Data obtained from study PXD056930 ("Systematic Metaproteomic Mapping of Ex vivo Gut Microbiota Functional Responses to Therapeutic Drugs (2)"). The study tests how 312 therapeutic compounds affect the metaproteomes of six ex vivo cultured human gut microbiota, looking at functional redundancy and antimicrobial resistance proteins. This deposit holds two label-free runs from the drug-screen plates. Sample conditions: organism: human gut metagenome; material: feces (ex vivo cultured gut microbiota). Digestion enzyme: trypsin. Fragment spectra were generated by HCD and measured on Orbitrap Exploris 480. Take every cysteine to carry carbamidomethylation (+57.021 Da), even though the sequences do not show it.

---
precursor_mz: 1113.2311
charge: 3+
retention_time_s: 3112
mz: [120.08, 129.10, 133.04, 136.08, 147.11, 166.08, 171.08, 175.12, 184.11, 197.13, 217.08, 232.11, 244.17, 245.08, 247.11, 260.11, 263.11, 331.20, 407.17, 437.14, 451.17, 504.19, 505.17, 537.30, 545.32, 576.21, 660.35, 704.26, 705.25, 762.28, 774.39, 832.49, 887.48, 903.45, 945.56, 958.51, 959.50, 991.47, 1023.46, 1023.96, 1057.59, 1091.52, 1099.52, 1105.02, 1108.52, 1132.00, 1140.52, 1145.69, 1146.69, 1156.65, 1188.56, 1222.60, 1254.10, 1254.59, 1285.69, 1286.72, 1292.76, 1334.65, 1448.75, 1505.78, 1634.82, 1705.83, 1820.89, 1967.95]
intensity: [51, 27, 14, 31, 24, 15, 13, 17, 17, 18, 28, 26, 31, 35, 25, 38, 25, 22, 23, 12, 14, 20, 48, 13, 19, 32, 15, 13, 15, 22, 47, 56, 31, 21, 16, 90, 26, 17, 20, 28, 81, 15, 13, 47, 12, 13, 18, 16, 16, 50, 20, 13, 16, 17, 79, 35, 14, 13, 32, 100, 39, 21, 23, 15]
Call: VM[Oxidation]VTSHLGRPTEGEYNEEFSLLPVVNYLK
ID confidence: fairly high, 90%
Close rivals: none close
Chemical formula: C150H233N37O47S
Monoisotopic mass: 3336.6700 Da
Explained intensity: 22%
Cleavages seen: 8 of 28
Annotated peaks:
120.08 → Imm-F
129.10 → y1-H2O
136.08 → Imm-Y
147.11 → y1
247.11 → b2
537.30 → y4
832.49 → y7
945.56 → y8
1023.46 → b18++
1023.96 → b18++ iso1
1132.00 → b20-NH3++
1140.52 → b20++
1145.69 → y10
1146.69 → y10 iso1
1188.56 → b21-NH3++
1292.76 → y11
Looks chimeric with: QMFDAEGYEVVAINDLTSPK [z=2] - y2 244.17, b2 260.11, y3 331.20, b3 407.17, y5 545.32, y6 660.35, y7 774.39, y8 887.48, y9 958.51, y11 1156.65, y12 1285.69, y13 1448.75, y14 1505.78, y15 1634.82, y17 1820.89, y18 1967.95